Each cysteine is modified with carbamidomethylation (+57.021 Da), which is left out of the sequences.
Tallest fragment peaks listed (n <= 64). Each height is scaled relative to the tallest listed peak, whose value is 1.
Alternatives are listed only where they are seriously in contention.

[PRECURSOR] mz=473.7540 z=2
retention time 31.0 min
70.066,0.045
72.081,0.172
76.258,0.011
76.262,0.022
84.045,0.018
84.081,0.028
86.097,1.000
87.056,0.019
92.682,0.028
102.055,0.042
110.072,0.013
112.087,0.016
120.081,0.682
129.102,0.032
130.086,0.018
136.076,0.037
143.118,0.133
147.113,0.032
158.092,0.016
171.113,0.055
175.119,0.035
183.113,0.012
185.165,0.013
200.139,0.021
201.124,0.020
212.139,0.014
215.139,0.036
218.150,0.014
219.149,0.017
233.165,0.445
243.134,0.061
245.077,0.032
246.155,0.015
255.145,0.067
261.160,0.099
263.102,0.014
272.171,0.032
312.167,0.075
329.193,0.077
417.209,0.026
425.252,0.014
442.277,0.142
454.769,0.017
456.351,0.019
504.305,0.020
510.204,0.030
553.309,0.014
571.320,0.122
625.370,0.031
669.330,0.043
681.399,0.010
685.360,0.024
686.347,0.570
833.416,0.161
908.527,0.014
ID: LFN(+0.98)ELGPR
Confidence: 99%
Theoretical neutral mass: 945.4920 Da | Mass error: +1.5 ppm | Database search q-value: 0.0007
Labelled peaks: Imm-P 70.07 | Imm-E-H2O 84.05 | Imm-L/I 86.10 | Imm-E 102.06 | Imm-R-NH3 112.09 | Imm-F 120.08 | internal LG-CO 143.12 | y1-NH3 158.09 | internal LG 171.11 | y1 175.12 | internal EL-CO 215.14 | a2 233.17 | internal EL 243.13 | internal N(+0.98)E 245.08 | y2-NH3 255.15 | b2 261.16 | internal FN(+0.98) 263.10 | y2 272.17 | y3-NH3 312.17 | y3 329.19 | y7++ 417.21 | y4-NH3 425.25 | y4 442.28 | y5-H2O 553.31 | y5 571.32 | y6 686.35 | y7 833.42

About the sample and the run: Conditions of this sample: method: data-dependent acquisition. The peptides result from digestion with trypsin. Spectra were acquired by HCD fragmentation.